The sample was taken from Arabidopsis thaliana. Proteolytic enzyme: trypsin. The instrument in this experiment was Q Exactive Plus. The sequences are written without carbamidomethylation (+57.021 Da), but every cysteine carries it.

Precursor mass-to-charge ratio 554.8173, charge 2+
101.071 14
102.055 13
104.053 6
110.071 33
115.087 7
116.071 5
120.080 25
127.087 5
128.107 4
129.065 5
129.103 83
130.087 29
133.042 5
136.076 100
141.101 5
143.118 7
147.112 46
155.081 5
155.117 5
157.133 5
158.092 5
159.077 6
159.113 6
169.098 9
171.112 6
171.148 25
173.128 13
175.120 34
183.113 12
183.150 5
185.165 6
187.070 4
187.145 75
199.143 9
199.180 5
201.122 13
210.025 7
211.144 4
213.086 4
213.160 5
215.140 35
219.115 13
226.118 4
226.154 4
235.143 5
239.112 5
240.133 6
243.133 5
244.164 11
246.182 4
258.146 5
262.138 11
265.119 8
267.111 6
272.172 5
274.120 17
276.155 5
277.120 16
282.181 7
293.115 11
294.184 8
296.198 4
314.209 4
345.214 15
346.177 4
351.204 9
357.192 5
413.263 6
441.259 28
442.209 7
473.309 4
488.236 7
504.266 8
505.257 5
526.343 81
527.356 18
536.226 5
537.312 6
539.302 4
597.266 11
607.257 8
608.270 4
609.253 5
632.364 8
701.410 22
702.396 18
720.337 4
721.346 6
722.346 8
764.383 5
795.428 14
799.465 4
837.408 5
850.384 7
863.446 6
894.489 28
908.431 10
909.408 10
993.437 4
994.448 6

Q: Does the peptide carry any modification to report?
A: None to report.

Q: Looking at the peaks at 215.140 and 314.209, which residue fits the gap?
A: A difference of 99.069 is observed; it matches valine (V), residue mass 99.068.

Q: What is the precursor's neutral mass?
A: By the relation M = (m/z − 1.00728) × 2, M is 1107.620 Da.

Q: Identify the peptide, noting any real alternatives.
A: TIVYKIEDK - 99%

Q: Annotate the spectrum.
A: immonium E = 102.055 | y1-H2O = 129.103 | y1-NH3 = 130.087 | immonium Y = 136.076 | y1 = 147.112 | a2 = 187.145 | b2 = 215.140 | y2 = 262.138 | b5-H2O²⁺ = 294.184 | b3-H2O = 296.198 | b3 = 314.209 | y4 = 504.266 | y5 = 632.364 | y6 = 795.428 | y7 = 894.489

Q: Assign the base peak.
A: m/z 136.076 is identified as immonium Y, representing the immonium ion of tyrosine.

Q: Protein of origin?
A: Actin-depolymerizing factor 2 (ADF2, Q39251), residues 29 to 37 (shared; other genes: 1).